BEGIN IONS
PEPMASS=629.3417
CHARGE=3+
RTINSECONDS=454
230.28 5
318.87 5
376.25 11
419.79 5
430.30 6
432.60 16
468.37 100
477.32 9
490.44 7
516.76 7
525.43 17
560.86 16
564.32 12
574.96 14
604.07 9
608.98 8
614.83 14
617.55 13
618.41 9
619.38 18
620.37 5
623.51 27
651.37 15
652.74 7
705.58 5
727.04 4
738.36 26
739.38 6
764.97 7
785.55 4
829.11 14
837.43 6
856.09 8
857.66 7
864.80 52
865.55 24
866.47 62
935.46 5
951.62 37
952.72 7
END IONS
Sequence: [TMT6plex]-SYRPSDNVSSSTK[TMT6plex]
Est. probability: 0.99
PTMs: a TMT 6/10/11-plex tag on the N-terminus and a TMT 6/10/11-plex tag on K13
Elemental formula: C74[13C]8H134N20[15N]2O28
Theoretical neutral mass: 1884.9947 Da
Error: +4.5 ppm
Share of listed intensity explained: 52%
From protein: Type-1 angiotensin II receptor (AGTR1, P30556)
Protein's organism: Homo sapiens
Labelled peaks:
* 318.87 = b3++
* 376.25 = y1+
* 468.37 = b6++
* 477.32 = y2+
* 525.43 = b7++
* 564.32 = y3+
* 574.96 = b8++
* 619.38 = b3-NH3+
* 620.37 = b3-NH3+ 13C
* 623.51 = p-H2O+++
* 651.37 = y4+
* 705.58 = b11++
* 738.36 = y5+
* 739.38 = y5+ 13C
* 785.55 = y12++
* 837.43 = y6+
* 935.46 = b6+
* 951.62 = y7+
* 952.72 = y7+ 13C

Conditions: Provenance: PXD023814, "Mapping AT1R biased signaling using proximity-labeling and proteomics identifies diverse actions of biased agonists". The sample was taken from Homo sapiens. The sample: material: cells (streptavidin-enriched proximity-labeled proteins); genotype: doxycycline-inducible AT1R-APEX overexpression; extract: biotin-streptavidin enrichment; method: TMT multiplexed labeling, Orbitrap. The protease used was trypsin. Dissociation method: CID. Fragment tolerance: 0.5 m/z.